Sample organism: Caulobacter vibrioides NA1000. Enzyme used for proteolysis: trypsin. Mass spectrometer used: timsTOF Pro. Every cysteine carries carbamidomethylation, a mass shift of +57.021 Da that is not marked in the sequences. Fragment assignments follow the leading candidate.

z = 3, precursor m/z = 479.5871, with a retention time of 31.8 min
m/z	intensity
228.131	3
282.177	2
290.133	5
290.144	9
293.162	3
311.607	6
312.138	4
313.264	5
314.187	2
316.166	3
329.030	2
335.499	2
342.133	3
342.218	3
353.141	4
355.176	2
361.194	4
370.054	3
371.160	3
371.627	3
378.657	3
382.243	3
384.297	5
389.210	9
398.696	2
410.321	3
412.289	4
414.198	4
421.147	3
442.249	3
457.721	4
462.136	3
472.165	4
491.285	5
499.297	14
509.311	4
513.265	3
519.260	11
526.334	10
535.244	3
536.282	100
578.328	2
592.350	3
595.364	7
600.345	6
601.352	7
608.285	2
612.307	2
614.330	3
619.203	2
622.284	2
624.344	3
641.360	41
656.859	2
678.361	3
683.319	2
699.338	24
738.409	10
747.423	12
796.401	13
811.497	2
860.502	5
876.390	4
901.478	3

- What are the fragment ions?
    290.144 y2 +DR
  389.210 y3 +V
  536.282 y4 +F
  699.338 y5 +Y
  796.401 y6 +P
  398.696 y6^2
  412.289 b4
  526.334 b5 +N
  641.360 b6 +D
  738.409 b7 +P
  901.478 b8 +Y
  519.260 y4-17
  282.177 b3-17
  509.311 b5-17
  624.344 b6-17
  361.194 b7-17^2
  384.297 a4
  228.131 int(LN)
  414.198 int(ALND)
  622.284 int(PYFVD)

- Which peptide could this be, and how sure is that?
  KVALNDPYFVDR
P(correct): 0.99